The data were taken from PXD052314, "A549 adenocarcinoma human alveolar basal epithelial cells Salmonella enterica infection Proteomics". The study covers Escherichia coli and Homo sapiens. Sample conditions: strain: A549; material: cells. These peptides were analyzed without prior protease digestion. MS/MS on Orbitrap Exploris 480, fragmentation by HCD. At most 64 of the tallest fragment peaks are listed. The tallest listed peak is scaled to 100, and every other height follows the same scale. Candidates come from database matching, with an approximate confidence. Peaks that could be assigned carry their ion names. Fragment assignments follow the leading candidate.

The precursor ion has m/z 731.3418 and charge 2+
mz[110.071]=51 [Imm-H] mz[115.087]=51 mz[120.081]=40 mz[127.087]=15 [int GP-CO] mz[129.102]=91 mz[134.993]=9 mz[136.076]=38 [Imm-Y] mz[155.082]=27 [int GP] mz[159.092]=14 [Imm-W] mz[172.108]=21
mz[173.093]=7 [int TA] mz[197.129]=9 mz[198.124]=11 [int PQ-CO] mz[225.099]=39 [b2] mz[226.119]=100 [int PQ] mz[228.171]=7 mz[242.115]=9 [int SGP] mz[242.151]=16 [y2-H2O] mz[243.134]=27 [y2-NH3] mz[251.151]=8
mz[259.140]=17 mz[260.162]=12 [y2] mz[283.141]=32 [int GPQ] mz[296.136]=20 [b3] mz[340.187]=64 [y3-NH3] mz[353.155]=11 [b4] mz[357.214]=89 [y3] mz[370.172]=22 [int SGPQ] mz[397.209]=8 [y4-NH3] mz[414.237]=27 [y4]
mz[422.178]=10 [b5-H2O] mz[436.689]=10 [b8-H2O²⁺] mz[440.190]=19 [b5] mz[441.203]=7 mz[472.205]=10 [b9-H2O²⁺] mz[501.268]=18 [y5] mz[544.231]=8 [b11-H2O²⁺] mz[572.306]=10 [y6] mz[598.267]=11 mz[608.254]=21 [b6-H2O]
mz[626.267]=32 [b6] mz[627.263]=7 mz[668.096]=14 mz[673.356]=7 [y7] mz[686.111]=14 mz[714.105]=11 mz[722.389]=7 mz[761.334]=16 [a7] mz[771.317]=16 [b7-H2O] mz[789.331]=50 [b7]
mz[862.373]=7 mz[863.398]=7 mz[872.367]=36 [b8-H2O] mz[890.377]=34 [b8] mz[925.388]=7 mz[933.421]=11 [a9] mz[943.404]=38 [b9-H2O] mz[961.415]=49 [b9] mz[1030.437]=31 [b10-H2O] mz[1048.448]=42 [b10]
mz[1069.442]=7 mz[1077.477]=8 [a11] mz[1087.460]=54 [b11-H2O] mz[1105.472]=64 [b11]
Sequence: SHAGSWYTASGPQL
ID confidence: 99%
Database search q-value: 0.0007 | Organism: Homo sapiens | Observed mass: 1460.669 Da | Order not fixed by the main ion series: S1-H2, Q13-L14